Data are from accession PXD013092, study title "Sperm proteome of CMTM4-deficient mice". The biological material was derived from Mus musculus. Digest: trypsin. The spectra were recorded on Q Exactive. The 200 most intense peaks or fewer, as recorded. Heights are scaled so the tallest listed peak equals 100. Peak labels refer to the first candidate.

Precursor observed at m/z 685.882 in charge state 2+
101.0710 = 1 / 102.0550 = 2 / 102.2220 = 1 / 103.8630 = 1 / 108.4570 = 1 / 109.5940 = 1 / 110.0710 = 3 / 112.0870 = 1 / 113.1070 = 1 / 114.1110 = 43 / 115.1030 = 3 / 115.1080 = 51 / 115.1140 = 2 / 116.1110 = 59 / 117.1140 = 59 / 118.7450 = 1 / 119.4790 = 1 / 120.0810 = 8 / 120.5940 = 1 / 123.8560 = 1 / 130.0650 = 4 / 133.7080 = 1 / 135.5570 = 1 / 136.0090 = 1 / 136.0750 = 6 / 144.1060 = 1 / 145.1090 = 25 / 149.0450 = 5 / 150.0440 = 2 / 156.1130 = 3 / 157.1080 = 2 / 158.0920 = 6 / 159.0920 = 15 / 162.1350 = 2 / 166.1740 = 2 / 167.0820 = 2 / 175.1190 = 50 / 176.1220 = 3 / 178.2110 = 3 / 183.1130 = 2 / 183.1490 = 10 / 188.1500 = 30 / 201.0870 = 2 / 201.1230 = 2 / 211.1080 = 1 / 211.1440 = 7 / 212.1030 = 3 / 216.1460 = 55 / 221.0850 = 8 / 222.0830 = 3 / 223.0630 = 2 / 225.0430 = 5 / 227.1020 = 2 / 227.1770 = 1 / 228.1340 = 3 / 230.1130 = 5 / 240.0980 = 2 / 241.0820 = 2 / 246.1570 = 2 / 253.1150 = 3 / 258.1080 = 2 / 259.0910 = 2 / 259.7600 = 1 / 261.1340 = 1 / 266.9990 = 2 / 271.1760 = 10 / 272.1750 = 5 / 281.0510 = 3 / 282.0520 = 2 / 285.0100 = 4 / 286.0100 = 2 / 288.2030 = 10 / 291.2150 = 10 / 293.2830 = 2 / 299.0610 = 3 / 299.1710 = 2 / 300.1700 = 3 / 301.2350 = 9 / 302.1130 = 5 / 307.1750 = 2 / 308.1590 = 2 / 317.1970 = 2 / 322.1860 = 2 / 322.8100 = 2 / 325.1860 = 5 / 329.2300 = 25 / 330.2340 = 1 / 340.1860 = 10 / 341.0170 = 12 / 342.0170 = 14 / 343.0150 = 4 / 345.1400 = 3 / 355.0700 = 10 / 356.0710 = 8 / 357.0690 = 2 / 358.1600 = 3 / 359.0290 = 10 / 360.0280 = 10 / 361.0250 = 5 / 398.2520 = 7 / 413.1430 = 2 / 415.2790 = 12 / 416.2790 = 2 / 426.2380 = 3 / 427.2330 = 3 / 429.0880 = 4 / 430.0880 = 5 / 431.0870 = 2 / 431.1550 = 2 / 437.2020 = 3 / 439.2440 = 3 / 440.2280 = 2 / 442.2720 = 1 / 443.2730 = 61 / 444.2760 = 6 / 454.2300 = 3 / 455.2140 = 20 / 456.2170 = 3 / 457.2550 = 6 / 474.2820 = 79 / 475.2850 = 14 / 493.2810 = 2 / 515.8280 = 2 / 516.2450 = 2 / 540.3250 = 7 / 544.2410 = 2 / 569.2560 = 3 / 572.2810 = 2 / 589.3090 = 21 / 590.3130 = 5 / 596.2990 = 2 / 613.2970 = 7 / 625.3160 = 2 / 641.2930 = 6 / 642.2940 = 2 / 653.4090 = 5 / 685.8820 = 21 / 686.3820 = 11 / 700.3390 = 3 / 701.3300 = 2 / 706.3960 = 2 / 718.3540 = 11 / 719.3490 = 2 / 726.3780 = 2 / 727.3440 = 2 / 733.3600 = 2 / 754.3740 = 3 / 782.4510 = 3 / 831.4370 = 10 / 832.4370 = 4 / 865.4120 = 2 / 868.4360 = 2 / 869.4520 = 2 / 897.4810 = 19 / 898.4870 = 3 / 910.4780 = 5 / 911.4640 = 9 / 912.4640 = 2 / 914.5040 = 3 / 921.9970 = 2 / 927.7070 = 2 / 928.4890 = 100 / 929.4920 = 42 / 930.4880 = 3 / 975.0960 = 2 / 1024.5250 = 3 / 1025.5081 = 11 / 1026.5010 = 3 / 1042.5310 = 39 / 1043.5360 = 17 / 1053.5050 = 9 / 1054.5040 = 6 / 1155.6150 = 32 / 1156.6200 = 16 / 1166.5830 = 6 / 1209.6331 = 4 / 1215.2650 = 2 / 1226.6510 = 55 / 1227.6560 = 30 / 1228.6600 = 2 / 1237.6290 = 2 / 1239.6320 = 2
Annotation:
ion	m/z
y1 +R	175.1190
y2 +L	288.2030
y3 +W	474.2820
y4 +D	589.3090
y5 +E	718.3540
y6 +L	831.4370
y7 +P	928.4890
y8 +N	1042.5310
y9 +L	1155.6150
b1 +[iTRAQ4plex]-A	216.1460
b2 +L	329.2300
b3 +N	443.2730
b4 +P	540.3250
b5 +L	653.4090
b6 +E	782.4510
b7 +D	897.4810
y1-18	157.1080
y1-17	158.0920
y2-17	271.1760
y3-17	457.2550
y4-17	572.2810
y5-18	700.3390
y5-17	701.3300
y7-18	910.4780
y7-17	911.4640
y8-18	1024.5250
y8-17	1025.5081
a1	188.1500
a2	301.2350
a3	415.2790
parent^2	685.8820
internal PL-28	183.1490
internal PL	211.1440
internal NP	212.1030
internal LN	228.1340
internal WL-28	272.1750
internal WL	300.1700
internal DW	302.1130
internal LNP	325.1860
internal PLE	340.1860
internal LED	358.1600
internal EDW-18	413.1430
internal EDW	431.1550
internal NPLE	454.2300
internal PLED	455.2140
internal LEDW	544.2410
internal PLEDW	641.2930
internal PLEDWL	754.3740
Imm-E	102.0550
Imm-R-17	112.0870
Imm-W	159.0920
intact tag	145.1090
reporter	114.1110
reporter	115.1030
reporter	115.1080
reporter	115.1140
reporter	116.1110
reporter	117.1140
y1+i	176.1220
b2+i	330.2340
a3+i	416.2790
b3+i	444.2760
internal PLED+i	456.2170
y3+i	475.2850
y4+i	590.3130
internal PLEDW+i	642.2940
parent^2+i	686.3820
y6+i	832.4370
b7+i	898.4870
y7-17+i	912.4640
y7+i	929.4920
y7+2i	930.4880
y8+i	1043.5360
y9+i	1156.6200
Proposed sequence: [iTRAQ4plex]-ALNPLEDWLR, very high
Share of listed intensity explained: 73% | Source protein: Valine--tRNA ligase (Vars1, Q9Z1Q9) | Protein positions: 138-147 | Species: Mus musculus | Precursor neutral mass: 1369.749 Da | Order not fixed by the main ion series: none